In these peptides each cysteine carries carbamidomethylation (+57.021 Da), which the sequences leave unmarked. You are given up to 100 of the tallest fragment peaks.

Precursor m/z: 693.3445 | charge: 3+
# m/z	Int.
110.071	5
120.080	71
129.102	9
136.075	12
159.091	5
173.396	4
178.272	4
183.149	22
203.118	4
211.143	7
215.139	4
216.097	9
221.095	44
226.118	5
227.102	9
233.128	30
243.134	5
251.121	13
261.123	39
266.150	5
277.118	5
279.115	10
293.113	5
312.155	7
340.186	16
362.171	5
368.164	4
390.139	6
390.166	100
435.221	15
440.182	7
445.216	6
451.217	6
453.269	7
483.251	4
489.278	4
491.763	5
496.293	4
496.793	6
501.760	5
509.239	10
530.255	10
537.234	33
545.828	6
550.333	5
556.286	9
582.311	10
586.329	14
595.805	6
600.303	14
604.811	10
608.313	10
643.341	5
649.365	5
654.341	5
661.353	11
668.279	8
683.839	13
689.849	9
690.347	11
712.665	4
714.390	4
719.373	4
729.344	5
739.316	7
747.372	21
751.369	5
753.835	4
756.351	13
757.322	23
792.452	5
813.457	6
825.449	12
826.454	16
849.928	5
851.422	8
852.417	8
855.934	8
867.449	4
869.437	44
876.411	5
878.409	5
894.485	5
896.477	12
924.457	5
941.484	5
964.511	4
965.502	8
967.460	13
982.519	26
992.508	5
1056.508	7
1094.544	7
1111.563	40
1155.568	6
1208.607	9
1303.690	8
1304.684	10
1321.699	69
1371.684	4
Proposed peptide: TNGKEPELLEPIPYEFMA
P(correct): 0.99
Mods: none
Precursor error: +1.9 ppm
Explained intensity: 73%
Bond coverage: 10 of 17
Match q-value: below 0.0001
Protein match: Large ribosomal subunit protein eL21 (RPL21, P46778)
Residues: 143-160
Organism: Homo sapiens
Precursor neutral mass: 2077.012 Da
Assignments: immonium F 120.080, immonium Y 136.075, PI-CO internal 183.149, PI internal 211.143, EL-CO internal 215.139, b2 216.097, y2 221.095, EP internal 227.102, PY-CO internal 233.128, EL internal 243.134, FM-CO internal 251.121, PY internal 261.123, EF internal 277.118, FM internal 279.115, YE internal 293.113, PEL internal 340.186, y3 368.164, PYE internal 390.166, b8^2 435.221, YEF internal 440.182, PELL internal 453.269, b9-NH3^2 483.251, b9^2 491.763, b5 530.255, PYEF internal 537.234, b10^2 556.286, PELLE internal 582.311, b11-H2O^2 595.805, PIPYE internal 600.303, b11^2 604.811, b12^2 661.353, PYEFM internal 668.279, PIPYEF internal 747.372, b7 756.351, y6 757.322, b8-H2O 851.422, b8-NH3 852.417, b15^2 855.934, b8 869.437, b9-H2O 964.511, b9-NH3 965.502, y8 967.460, b9 982.519, b10-NH3 1094.544, b10 1111.563, b11 1208.607, b12-H2O 1303.690, b12-NH3 1304.684, b12 1321.699

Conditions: The sample material stems from Homo sapiens. enzyme=trypsin. Acquired on Orbitrap Fusion Lumos with HCD.